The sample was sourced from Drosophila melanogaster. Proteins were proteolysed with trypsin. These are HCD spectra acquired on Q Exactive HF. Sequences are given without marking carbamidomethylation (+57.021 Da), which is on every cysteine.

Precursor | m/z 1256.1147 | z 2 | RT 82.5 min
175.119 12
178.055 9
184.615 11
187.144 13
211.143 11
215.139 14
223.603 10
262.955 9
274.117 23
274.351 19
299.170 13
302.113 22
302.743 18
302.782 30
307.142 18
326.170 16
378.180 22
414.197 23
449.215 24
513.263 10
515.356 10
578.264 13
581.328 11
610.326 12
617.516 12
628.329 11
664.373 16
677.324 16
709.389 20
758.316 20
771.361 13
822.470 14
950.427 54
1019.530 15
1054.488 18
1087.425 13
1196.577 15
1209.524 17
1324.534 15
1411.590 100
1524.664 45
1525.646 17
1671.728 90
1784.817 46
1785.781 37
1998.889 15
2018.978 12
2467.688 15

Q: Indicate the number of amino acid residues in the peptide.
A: 23 amino acid residues.

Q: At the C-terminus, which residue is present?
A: K = lysine.

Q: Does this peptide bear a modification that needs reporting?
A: No, none to report.

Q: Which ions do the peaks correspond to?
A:
307.142: y2
378.180: y3
449.215: y4
578.264: y5
677.324: y6
950.427: y9
1209.524: y11
1324.534: y12
1411.590: y13
1524.664: y14
1671.728: y15
1784.817: y16
1998.889: y18
215.139: b2
628.329: b6
1196.577: y22-H2O 2+
610.326: b6-H2O
709.389: b7-H2O
822.470: b8-H2O
187.144: a2
299.170: internal-LGQ
414.197: internal-LGQD

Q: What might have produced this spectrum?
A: TLLGQDVIFLSDCVGSEVEAACK, 99%

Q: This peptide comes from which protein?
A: Phosphoglycerate kinase (Pgk, Q01604), residues 85 to 107.

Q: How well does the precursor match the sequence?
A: The deviation from the calculated m/z of 1256.1089 is +4.6 ppm.